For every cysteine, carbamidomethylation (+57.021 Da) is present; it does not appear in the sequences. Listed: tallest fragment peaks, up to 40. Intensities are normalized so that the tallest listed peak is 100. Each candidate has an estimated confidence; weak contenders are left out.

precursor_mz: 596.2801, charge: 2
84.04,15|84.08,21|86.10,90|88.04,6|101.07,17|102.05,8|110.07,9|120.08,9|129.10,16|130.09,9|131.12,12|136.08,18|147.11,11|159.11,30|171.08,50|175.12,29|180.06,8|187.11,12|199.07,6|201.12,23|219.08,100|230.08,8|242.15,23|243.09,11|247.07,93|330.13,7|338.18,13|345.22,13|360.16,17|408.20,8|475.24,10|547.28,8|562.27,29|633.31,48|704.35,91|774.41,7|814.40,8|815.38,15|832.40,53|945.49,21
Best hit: DMLQAASHYR, 0.99
Calculated monoisotopic mass: 1190.5502 Da
Mass error: -3.9 ppm
Backbone bonds with an ion: 8 of 9
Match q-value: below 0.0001
Protein: Nuclear pore complex protein Nup133 (NUP133, Q8WUM0)
Protein positions: 734-743
Protein's organism: Homo sapiens
Order not shown by the fragments: D1-M2
Ion assignments:
84.04,immonium Q-NH3
86.10,immonium L/I
88.04,a1
101.07,immonium Q
110.07,immonium H
136.08,immonium Y
175.12,y1
219.08,a2
242.15,int(LQ)
247.07,b2
338.18,y2
360.16,b3
408.20,y7-NH3²⁺
475.24,y3
562.27,y4
633.31,y5
704.35,y6
814.40,y7-H2O
815.38,y7-NH3
832.40,y7
945.49,y8

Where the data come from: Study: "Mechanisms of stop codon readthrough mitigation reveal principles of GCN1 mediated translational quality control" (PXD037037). Species in the dataset: Caenorhabditis elegans and Homo sapiens. Proteins were digested with trypsin. The instrument in this experiment was Q Exactive HF; ions were fragmented by HCD.